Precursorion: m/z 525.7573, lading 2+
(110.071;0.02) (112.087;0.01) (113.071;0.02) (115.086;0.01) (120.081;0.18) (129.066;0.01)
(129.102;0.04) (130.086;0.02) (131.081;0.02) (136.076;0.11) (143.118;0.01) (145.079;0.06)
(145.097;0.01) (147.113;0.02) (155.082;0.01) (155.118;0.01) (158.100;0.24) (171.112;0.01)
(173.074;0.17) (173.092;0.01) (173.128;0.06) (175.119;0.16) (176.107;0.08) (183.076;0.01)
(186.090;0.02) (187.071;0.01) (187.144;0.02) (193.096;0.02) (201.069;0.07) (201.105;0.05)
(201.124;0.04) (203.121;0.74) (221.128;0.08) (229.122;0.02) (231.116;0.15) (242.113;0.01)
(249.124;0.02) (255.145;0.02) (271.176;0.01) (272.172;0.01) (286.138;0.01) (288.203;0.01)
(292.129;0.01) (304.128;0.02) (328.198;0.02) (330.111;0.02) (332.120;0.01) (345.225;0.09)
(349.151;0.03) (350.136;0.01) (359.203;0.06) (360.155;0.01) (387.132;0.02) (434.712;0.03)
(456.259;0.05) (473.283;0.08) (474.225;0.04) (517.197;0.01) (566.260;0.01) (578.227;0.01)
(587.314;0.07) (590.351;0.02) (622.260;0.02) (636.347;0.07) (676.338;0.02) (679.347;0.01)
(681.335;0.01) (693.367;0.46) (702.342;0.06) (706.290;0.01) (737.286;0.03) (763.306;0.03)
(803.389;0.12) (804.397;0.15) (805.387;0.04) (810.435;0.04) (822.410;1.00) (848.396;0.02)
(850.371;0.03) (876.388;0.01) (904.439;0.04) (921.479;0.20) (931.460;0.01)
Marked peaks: none
Leading candidate: none found

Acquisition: Taxon: Homo sapiens. Cells grown 72 h, crosslinked with DTBP, lysed in RIPA, cell bodies washed off, adhesion complexes scraped, acetone-precipitated, in-gel trypsin digested; nanoLC-MS/MS (UltiMate 3000, Q Exactive HF, 60 min gradient), Mascot/Scaffold spectral counting. Recorded for this sample: material: integrin adhesion complexes from keratinocytes; time: 72 h culture; extract: DTBP-crosslinked integrin adhesion complex isolation, in-gel trypsin digestion. Cleavage enzyme: trypsin. Acquired on Q Exactive HF.